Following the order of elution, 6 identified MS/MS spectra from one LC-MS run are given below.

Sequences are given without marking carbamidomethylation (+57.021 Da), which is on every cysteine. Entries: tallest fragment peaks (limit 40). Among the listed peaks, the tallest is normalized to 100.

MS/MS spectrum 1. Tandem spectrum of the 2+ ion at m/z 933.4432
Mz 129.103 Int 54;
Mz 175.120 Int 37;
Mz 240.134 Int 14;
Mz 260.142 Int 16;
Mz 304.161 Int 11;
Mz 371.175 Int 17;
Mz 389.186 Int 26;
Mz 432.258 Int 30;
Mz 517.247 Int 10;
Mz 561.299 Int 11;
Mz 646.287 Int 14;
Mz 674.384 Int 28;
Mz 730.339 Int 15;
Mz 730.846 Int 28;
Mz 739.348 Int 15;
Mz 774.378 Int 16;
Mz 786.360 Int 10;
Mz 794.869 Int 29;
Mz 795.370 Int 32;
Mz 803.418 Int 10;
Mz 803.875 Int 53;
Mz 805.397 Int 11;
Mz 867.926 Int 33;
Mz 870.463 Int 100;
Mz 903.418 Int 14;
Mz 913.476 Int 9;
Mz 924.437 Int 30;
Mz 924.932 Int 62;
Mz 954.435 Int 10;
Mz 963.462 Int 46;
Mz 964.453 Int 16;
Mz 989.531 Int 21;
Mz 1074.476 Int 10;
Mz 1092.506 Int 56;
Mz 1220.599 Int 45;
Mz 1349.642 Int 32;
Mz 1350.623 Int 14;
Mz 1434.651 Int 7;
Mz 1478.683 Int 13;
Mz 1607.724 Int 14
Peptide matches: {"MKEQEKECELEKER": "99%"}
PTMs: only the fixed ones; Calculated monoisotopic mass: 1864.8659 Da; Mass error: +3.2 ppm; Neutral mass: 1864.872 Da
Annotated peaks:
mz,ion
175.120,y1
304.161,y2
432.258,y3
561.299,y4
674.384,y5
803.418,y6
963.462,y7
1092.506,y8
1220.599,y9
1349.642,y10
739.348,y11²⁺
803.875,y12²⁺
867.926,y13²⁺
260.142,b2
389.186,b3
517.247,b4
646.287,b5
774.378,b6
903.418,b7
1434.651,b11
1074.476,y8-H2O
730.339,y11-H2O²⁺
730.846,y11-NH3²⁺
794.869,y12-H2O²⁺
795.370,y12-NH3²⁺
371.175,b3-H2O
924.437,parent-H2O²⁺
924.932,parent-NH3²⁺

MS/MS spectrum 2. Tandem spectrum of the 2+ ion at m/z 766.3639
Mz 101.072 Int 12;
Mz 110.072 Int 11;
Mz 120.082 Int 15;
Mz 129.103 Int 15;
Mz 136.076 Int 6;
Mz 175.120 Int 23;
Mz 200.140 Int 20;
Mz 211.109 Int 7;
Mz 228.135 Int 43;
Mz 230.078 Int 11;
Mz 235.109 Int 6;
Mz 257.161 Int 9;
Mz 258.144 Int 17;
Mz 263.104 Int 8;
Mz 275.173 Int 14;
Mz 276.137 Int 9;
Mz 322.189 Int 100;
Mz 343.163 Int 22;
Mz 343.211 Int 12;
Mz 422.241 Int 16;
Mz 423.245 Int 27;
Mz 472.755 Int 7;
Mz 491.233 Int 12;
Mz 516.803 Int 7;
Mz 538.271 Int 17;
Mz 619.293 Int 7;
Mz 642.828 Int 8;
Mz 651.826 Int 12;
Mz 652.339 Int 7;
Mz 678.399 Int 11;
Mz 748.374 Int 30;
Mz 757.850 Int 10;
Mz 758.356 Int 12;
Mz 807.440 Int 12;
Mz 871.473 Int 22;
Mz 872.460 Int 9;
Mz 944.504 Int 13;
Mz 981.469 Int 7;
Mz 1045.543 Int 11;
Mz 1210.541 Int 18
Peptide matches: {"NDEGATHEKLDFR": "99%"}
PTMs: none; Calculated monoisotopic mass: 1530.7063 Da; Mass error: +4.5 ppm; Neutral mass: 1530.713 Da
Annotated peaks:
mz,ion
175.120,y1
322.189,y2
678.399,y5
807.440,y6
944.504,y7
472.755,y7²⁺
1045.543,y8
651.826,y11²⁺
230.078,b2
1210.541,b11
642.828,y11-H2O²⁺
757.850,parent-NH3²⁺
235.109,internal DF-CO
258.144,internal EK
263.104,internal DF
110.072,H immonium
120.082,F immonium
758.356,parent-NH3²⁺ 13C

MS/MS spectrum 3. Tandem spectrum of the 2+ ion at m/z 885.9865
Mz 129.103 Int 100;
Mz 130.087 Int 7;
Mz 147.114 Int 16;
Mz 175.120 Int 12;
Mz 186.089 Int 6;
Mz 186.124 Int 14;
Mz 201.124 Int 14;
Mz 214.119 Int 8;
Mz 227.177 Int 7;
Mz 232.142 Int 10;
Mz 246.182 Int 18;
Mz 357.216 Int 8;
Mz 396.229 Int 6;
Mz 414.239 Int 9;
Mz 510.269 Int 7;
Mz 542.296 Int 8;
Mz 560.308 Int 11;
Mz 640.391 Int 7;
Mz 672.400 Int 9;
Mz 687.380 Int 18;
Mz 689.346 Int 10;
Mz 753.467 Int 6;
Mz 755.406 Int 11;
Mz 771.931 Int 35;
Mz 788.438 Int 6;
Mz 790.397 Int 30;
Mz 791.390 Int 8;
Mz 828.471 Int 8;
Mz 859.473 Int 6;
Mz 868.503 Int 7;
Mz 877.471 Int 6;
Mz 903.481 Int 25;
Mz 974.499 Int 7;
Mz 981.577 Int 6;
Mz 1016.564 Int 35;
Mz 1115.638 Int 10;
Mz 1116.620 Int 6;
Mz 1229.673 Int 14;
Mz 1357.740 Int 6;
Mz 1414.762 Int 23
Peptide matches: {"DIKGQNVLLTENAEVK": "99%"}
PTMs: none; Calculated monoisotopic mass: 1769.9523 Da; Mass error: +3.5 ppm; Neutral mass: 1769.958 Da
Annotated peaks:
mz,ion
147.114,y1
246.182,y2
560.308,y5
689.346,y6
790.397,y7
903.481,y8
1016.564,y9
1115.638,y10
1229.673,y11
1357.740,y12
1414.762,y13
771.931,y14²⁺
828.471,y15²⁺
357.216,b3
414.239,b4
542.296,b5
755.406,b7
868.503,b8
981.577,b9
129.103,y1-H2O
130.087,y1-NH3
396.229,b4-H2O
201.124,a2
877.471,parent-NH3²⁺
186.089,internal GQ
186.124,internal KG
214.119,internal NV
227.177,internal LL

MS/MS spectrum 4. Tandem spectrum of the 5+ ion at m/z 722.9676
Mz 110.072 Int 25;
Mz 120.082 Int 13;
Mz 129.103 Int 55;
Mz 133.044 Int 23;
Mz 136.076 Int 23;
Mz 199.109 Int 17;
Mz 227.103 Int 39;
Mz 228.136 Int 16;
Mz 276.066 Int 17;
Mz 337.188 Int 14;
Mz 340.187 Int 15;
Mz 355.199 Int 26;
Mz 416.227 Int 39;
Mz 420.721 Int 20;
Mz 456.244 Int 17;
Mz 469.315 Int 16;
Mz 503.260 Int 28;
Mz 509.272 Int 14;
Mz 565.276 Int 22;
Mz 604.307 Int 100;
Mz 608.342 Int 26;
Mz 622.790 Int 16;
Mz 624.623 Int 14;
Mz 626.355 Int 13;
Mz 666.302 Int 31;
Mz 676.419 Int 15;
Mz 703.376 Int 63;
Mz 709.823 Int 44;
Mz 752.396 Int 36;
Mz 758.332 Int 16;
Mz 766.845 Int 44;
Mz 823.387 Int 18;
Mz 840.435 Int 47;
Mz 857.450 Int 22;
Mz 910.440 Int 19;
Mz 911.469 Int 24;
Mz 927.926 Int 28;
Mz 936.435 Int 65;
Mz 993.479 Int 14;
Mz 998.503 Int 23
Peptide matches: {"APSVATVGSICDLNLKIPEINSSDMSAHVTSPSGR": "90%"}
PTMs: only the fixed ones; Calculated monoisotopic mass: 3609.7767 Da; Mass error: +6.9 ppm; Neutral mass: 3609.802 Da
Annotated peaks:
mz,ion
416.227,y4
503.260,y5
604.307,y6
703.376,y7
840.435,y8
420.721,y8²⁺
911.469,y9
456.244,y9²⁺
998.503,y10
565.276,y11²⁺
622.790,y12²⁺
666.302,y13²⁺
709.823,y14²⁺
766.845,y15²⁺
823.387,y16²⁺
936.435,y18²⁺
624.623,y18³⁺
355.199,b4
626.355,b7
758.332,y15-NH3²⁺
927.926,y18-NH3²⁺
337.188,b4-H2O
509.272,b6-H2O
608.342,b7-H2O
752.396,b9-H2O
228.136,a3
199.109,internal PE-CO
227.103,internal PE
276.066,internal CD
340.187,internal IPE
469.315,internal LNLK
110.072,H immonium
133.044,C(cam) immonium

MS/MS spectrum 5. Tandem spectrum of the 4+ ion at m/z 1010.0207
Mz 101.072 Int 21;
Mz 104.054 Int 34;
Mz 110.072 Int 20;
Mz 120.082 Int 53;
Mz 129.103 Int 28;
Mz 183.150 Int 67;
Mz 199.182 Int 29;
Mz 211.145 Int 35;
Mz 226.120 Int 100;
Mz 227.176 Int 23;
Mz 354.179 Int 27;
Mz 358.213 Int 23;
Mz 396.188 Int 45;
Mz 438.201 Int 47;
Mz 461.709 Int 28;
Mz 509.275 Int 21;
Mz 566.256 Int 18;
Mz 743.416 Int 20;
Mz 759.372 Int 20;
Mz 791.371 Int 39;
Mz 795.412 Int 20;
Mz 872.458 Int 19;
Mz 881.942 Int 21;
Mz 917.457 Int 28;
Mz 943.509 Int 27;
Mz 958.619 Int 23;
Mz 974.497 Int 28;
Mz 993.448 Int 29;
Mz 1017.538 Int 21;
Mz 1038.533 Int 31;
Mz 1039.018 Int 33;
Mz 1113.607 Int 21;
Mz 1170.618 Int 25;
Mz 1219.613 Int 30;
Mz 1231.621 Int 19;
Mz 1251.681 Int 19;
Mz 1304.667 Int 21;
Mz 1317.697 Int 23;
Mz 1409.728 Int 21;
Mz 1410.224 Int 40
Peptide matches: {"LLPQPDPQQMAPIFASNLELASASAEFGPEQQKELNK": "90%"}
PTMs: none; Calculated monoisotopic mass: 4036.0252 Da; Mass error: +7.1 ppm; Neutral mass: 4036.054 Da
Annotated peaks:
mz,ion
1113.607,y9
1170.618,y10
1317.697,y11
759.372,y13²⁺
881.942,y16²⁺
917.457,y17²⁺
1038.533,y19²⁺
1304.667,y24²⁺
1409.728,y26²⁺
227.176,b2
1017.538,b9
1219.613,b11
129.103,y1-H2O
743.416,b7-H2O
872.458,b8-NH3
199.182,a2
354.179,internal PQQ
358.213,internal PIF
438.201,internal PQPD
101.072,Q immonium
104.054,M immonium
120.082,F immonium
1410.224,y26²⁺ 13C

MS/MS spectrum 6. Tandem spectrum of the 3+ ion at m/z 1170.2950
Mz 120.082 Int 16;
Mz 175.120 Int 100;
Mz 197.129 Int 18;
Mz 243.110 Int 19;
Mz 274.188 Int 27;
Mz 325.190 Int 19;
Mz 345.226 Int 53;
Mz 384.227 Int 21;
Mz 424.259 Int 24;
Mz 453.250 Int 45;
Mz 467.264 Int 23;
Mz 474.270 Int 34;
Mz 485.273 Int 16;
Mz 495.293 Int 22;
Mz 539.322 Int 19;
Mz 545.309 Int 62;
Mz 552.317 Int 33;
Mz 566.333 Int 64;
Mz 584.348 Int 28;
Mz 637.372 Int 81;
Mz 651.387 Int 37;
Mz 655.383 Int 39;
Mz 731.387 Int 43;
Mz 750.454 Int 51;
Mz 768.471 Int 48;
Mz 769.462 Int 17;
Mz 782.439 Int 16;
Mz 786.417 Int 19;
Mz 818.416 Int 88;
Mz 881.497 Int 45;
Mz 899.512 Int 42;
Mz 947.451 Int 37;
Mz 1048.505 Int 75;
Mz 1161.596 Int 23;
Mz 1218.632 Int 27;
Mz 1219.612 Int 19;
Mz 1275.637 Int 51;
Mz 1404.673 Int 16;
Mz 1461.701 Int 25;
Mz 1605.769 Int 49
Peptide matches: {"AAAGLTVALMPVLNQVAGLLGSGEGGLTESWAEAVR": "99%"}
PTMs: none; Calculated monoisotopic mass: 3507.8396 Da; Mass error: +6.7 ppm; Neutral mass: 3507.863 Da
Annotated peaks:
mz,ion
175.120,y1
274.188,y2
345.226,y3
474.270,y4
545.309,y5
731.387,y6
818.416,y7
947.451,y8
1048.505,y9
1161.596,y10
1218.632,y11
1275.637,y12
1404.673,y13
1461.701,y14
1605.769,y16
384.227,b5
485.273,b6
584.348,b7
655.383,b8
768.471,b9
899.512,b10
467.264,b6-H2O
566.333,b7-H2O
637.372,b8-H2O
750.454,b9-H2O
881.497,b10-H2O
197.129,internal PV
243.110,internal NQ
424.259,internal PVLN
552.317,internal PVLNQ
651.387,internal PVLNQV

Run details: The sample was sourced from Homo sapiens. The sample: material: cell line; strain: IOSE397. The sample was digested using trypsin. MS/MS fragmentation: HCD.